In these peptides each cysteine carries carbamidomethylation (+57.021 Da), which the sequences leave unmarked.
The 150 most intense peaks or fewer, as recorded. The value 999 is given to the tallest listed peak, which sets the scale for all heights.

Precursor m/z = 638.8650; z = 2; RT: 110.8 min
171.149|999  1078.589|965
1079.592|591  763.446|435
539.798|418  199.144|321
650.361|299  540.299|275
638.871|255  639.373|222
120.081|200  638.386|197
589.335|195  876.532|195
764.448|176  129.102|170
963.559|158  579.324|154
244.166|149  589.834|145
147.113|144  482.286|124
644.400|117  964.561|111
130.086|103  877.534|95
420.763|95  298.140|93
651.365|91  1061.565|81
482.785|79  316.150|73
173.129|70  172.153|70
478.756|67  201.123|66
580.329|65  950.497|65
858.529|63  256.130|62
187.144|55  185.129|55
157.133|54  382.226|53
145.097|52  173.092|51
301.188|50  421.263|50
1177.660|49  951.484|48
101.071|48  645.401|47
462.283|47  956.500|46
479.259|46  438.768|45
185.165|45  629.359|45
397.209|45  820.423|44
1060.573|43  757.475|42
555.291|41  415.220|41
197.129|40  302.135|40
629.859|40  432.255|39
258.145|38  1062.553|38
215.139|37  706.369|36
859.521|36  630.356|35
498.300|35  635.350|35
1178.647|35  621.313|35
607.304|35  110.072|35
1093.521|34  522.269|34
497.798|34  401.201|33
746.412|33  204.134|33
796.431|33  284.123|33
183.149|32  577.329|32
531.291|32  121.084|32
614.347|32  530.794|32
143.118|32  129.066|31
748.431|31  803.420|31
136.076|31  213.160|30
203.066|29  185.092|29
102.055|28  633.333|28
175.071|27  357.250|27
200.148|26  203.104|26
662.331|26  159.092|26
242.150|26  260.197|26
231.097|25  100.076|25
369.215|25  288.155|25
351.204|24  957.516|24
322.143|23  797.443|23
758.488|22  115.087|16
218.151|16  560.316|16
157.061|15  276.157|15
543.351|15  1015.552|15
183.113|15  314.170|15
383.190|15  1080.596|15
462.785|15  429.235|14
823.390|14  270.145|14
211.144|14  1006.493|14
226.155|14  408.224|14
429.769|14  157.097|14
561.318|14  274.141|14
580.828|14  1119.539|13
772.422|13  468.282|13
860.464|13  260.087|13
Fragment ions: y1 +K 147.113 | y2 +E 276.157 | y3 +R 432.255 | y4 +F 579.324 | y5 +A 650.361 | y6 +L 763.446 | y6^2 382.226 | y7 +I 876.532 | y7^2 438.768 | y8 +S 963.559 | y8^2 482.286 | y9 +N[+0.9840] 1078.589 | y9^2 539.798 | y10 +V 1177.660 | y10^2 589.335 | b2 +VV 199.144 | b3 +N[+0.9840] 314.170 | b4 +S 401.201 | y1-18 129.102 | y1-17 130.086 | y2-18 258.145 | y4-18 561.318 | y5-17 633.333 | y6-17 746.412 | y7-18 858.529 | y7-18^2 429.769 | y9-18 1060.573 | y9-17 1061.565 | y9-18^2 530.794 | y9-17^2 531.291 | b4-18 383.190 | a2 171.149 | precursor^2 638.871 | LA-28 internal 157.133 | SI-28 internal 173.129 | N[+0.9840]S-28 internal 175.071 | SI-18 internal 183.113 | LA internal 185.129 | SI internal 201.123 | N[+0.9840]S internal 203.066 | VN[+0.9840]S-18 internal 284.123 | N[+0.9840]SI-18 internal 298.140 | VN[+0.9840]S internal 302.135 | N[+0.9840]SI internal 316.150 | VN[+0.9840]SI internal 415.220 | N[+0.9840]SIL internal 429.235 | Imm-E 102.055 | Imm-F 120.081 | Imm-F M+1 121.084 | a2 M+1 172.153 | b2 M+1 200.148 | y8^2 M+1 482.785 | y9^2 M+1 540.299 | y4 M+1 580.329 | y10^2 M+1 589.834 | precursor^2 M+1 639.373 | y5 M+1 651.365 | y6 M+1 764.448 | y7 M+1 877.534 | y8 M+1 964.561 | y9 M+1 1079.592 | y9 M+2 1080.596
Sequence: VVN[+0.9840]SILAFREK
ID confidence: almost certain
Next best: none found
Chemical formula: C58H97N15O17; Monoisotopic mass: 1275.7187 Da; From protein: Aminoacylase-1 (ACY1, Q03154); Order taken from the database: none

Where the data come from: Sample from Homo sapiens. Sample details: method: Q Exactive, LC-MS/MS. Protease for the digest: trypsin. Fragmentation was carried out by HCD.